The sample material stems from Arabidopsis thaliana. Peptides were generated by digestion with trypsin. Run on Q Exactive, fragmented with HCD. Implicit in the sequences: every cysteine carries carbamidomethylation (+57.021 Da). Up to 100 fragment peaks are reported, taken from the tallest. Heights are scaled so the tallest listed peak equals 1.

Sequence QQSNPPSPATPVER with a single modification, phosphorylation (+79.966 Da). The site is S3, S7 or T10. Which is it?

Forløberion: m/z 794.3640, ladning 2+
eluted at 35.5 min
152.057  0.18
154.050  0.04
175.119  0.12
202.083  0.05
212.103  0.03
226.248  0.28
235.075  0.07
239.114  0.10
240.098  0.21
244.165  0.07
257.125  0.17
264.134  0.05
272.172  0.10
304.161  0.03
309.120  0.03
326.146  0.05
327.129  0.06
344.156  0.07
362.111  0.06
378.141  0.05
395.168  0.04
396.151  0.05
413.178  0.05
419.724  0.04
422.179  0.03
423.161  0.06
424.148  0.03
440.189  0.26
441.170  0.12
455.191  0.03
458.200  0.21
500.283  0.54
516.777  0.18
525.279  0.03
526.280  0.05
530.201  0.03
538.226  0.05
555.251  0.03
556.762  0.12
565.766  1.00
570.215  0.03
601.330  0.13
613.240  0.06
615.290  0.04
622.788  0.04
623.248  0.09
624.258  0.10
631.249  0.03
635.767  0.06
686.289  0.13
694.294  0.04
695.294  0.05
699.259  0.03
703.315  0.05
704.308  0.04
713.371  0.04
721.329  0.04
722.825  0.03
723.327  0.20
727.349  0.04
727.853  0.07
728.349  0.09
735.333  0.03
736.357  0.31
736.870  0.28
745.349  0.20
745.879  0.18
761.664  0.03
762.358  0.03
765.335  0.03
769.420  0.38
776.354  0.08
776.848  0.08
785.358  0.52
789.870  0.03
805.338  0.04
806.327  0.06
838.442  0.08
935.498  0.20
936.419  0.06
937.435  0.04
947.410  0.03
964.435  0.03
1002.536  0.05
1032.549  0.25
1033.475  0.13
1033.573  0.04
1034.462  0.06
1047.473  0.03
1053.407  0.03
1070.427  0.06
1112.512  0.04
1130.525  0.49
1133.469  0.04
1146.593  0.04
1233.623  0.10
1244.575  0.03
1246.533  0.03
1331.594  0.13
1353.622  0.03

Checked against y5 at 601.330 and y7 at 769.420: S7 fits, no fit for T10. b4 at 458.200, y10^2 at 565.766 and y10 at 1130.525 can be matched with the modification on S7, but not with it on S3. The site of modification is S7; the peptide is QQSNPPS(ph)PATPVER.

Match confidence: 0.99
Assigned peaks:
175.119: y1
202.083: internal SN
212.103: internal NP
239.114: b2-18
240.098: b2-17
257.125: b2
304.161: y2
326.146: b3-18
327.129: b3-17
344.156: b3
362.111: internal PPS(ph)
419.724: y8-98^2
440.189: b4-18
441.170: b4-17
458.200: b4
500.283: y4
516.777: y10-98^2
530.201: internal PPS(ph)PA
538.226: b5-17
555.251: b5
556.762: y10-18^2
565.766: y10^2
601.330: y5
622.788: y11^2
631.249: internal PPS(ph)PAT
721.329: b7-98
769.420: y7
785.358: p-18^2
838.442: y8-98
935.498: y9-98
936.419: y8
1032.549: y10-98
1033.475: y9
1070.427: b10-18
1112.512: y10-18
1130.525: y10
1146.593: y11-98
1233.623: y12-98
1244.575: y11
1331.594: y12